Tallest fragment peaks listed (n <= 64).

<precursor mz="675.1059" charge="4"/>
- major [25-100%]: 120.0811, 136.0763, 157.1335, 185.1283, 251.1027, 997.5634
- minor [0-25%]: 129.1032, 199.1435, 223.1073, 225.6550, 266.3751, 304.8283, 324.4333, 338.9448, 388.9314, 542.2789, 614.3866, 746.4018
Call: ALEEVIYFASYVVTDPANTPLEKK
Match confidence: 60%
Peak identities: imm(F) at 120.0811, y1-H2O at 129.1032, imm(Y) at 136.0763, a2 at 157.1335, b2 at 185.1283, VV internal at 199.1435, SY-CO internal at 223.1073, SY internal at 251.1027, b5 at 542.2789, y5 at 614.3866, y9 at 997.5634

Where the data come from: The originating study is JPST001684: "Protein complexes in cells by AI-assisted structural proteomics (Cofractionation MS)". organism=Bacillus subtilis subsp. subtilis str. 168. Experimental condition: strain: 168. Peptides were produced with trypsin as the protease. The instrument in this experiment was Q Exactive.